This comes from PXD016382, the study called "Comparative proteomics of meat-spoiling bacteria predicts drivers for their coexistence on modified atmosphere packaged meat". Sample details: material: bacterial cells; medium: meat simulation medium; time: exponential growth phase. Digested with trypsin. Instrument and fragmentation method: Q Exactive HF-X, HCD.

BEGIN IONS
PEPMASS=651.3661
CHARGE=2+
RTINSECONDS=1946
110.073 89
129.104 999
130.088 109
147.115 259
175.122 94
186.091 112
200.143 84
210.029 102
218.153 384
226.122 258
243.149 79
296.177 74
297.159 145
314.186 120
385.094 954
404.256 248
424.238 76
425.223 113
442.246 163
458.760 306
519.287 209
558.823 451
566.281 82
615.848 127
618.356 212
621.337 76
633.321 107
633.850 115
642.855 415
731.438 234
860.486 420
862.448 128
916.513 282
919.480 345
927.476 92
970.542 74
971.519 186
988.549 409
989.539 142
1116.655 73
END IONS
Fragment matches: y1+ 147.115; y2+ 218.153; y4+ 404.256; y5+ 519.287; y6+ 618.356; y7+ 731.438; y8+ 860.486; y9+ 988.549; y10+ 1116.655; y10++ 558.823; y11++ 615.848; b2+ 186.091; b3+ 314.186; b4+ 442.246; y1-H2O+ 129.104; y1-NH3+ 130.088; y2-H2O+ 200.143; y9-H2O+ 970.542; y9-NH3+ 971.519; b3-H2O+ 296.177; b3-NH3+ 297.159; b4-H2O+ 424.238; b4-NH3+ 425.223; precursor-NH3++ 642.855; int. NK 243.149
Putative peptide: ANKQELVDSVAK
Chance of being right: 99%
Alternatives: none in contention
Mods: none | Precursor error: +14.6 ppm | Explained intensity: 65% | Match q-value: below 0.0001 | Protein: DNA-binding protein HU (KII88_07705, A0AB35G0M5) | Residues: 2-13